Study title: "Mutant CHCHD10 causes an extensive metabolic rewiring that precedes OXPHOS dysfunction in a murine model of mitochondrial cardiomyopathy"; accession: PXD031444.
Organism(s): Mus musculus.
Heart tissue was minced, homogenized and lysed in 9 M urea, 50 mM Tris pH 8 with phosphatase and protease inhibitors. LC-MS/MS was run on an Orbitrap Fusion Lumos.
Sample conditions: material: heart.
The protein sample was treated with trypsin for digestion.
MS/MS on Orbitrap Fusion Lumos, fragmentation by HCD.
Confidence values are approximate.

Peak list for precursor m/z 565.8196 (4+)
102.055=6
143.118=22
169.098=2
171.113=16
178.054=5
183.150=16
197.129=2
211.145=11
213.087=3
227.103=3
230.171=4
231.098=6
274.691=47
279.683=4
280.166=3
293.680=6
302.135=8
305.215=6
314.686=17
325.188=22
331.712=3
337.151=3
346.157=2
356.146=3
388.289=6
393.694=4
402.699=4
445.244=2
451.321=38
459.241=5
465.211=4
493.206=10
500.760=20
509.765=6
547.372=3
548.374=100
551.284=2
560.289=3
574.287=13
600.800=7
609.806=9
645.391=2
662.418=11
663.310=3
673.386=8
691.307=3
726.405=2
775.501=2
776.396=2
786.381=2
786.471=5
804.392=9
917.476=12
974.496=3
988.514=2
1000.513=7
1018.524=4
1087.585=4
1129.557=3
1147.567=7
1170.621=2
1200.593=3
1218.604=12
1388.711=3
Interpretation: VAPEEHPTLLTEAPLNPK[+304.2071]
Reliability: 99%
Monoisotopic mass: 2259.2435 Da
Precursor error: +2.5 ppm
Intensity explained: 63%
Bonds covered: 9 of 17
Precursor neutral mass: 2259.249 Da
Peak identities:
102.055=6 = E immonium
143.118=22 = a2
169.098=2 = internal AP
171.113=16 = b2
178.054=5 = ?
183.150=16 = internal PL-CO
197.129=2 = ?
211.145=11 = internal PL
213.087=3 = internal TE-H2O
227.103=3 = internal PE
230.171=4 = ?
231.098=6 = internal TE
274.691=47 = y2++
279.683=4 = ?
280.166=3 = ?
293.680=6 = ?
302.135=8 = internal TEA
305.215=6 = intact tag
314.686=17 = ?
325.188=22 = internal PLN
331.712=3 = y3++
337.151=3 = ?
346.157=2 = ?
356.146=3 = internal PEE
388.289=6 = ?
393.694=4 = ?
402.699=4 = ?
445.244=2 = ?
451.321=38 = y1
459.241=5 = ?
465.211=4 = internal EHPT
493.206=10 = internal PEEH
500.760=20 = ?
509.765=6 = ?
547.372=3 = ?
548.374=100 = y2
551.284=2 = ?
560.289=3 = ?
574.287=13 = ?
600.800=7 = ?
609.806=9 = ?
645.391=2 = y3-NH3
662.418=11 = y3
663.310=3 = b6
673.386=8 = ?
691.307=3 = internal PEEHPT
726.405=2 = ?
775.501=2 = y4
776.396=2 = ?
786.381=2 = ?
786.471=5 = ?
804.392=9 = ?
917.476=12 = ?
974.496=3 = b9
988.514=2 = ?
1000.513=7 = ?
1018.524=4 = ?
1087.585=4 = b10
1129.557=3 = ?
1147.567=7 = ?
1170.621=2 = b11-H2O
1200.593=3 = ?
1218.604=12 = ?
1388.711=3 = b13